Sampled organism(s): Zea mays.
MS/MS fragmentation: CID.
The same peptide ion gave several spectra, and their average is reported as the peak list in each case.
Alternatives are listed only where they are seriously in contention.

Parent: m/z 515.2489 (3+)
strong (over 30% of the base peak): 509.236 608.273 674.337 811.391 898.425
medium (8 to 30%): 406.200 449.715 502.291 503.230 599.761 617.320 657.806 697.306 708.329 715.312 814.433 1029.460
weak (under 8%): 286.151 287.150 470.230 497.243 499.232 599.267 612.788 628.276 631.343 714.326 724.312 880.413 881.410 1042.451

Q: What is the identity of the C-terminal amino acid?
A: R = arginine.

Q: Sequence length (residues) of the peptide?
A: 13 residues in total.

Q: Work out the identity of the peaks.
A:
502.291,y(4)
617.320,y(5) +D
674.337,y(6) +G
811.391,y(7) +H
406.200,y(7)^2
898.425,y(8) +S
449.715,y(8)^2
1029.460,y(9) +M
608.273,y(10)^2 +W
657.806,y(11)^2 +V
708.329,y(12)^2 +T
880.413,y(8)-H2O
599.267,y(10)-H2O^2
599.761,y(10)-NH3^2
497.243,b(4)-H2O
628.276,b(5)-H2O
715.312,b(6)-H2O
509.236,p-H2O^3
286.151,int(VW)

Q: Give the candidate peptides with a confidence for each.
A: QTVWMSHGDEVVR
Reliability: very high

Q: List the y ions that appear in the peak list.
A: y4, y5, y6, y7, y8, y9, y10, y11 and y12.

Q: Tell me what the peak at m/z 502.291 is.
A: m/z 502.291 represents y(4), namely the last 4 residues (EVVR), charge 1+.